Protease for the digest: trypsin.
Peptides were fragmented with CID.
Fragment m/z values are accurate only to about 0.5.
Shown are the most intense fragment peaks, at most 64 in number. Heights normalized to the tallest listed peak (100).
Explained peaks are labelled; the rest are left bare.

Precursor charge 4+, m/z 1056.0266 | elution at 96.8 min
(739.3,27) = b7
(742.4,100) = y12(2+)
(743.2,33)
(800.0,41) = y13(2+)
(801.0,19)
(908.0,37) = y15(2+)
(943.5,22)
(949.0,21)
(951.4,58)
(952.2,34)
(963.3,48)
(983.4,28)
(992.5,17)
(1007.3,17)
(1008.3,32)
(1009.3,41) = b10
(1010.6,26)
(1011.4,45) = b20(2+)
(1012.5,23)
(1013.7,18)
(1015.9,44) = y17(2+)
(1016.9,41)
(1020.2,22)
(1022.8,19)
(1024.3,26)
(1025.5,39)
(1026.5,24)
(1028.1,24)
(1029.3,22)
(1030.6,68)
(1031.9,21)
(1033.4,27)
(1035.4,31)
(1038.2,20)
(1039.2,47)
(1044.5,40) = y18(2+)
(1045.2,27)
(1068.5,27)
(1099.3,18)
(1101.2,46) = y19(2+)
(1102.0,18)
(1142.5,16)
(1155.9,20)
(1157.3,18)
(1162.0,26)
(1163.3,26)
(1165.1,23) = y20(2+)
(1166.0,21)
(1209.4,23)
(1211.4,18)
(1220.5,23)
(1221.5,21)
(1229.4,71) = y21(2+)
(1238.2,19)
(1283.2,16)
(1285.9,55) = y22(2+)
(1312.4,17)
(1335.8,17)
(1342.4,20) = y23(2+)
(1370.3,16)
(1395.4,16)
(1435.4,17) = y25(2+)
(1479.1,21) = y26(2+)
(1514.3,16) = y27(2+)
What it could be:
1) QNLLQAAGNVGQASGELLQQIGESDTDPH(cam)FQDVLMQLAK: outside chance
2) QNLLQAAGNVGQASGELLQQIGESDTDPHFQDVLM(cam)QLAK: outside chance
3) QNLLQAAGNVGQASGELLQQIGESDTDPHFQD(cam)VLMQLAK: outside chance
Precursor neutral mass: 4220.077 Da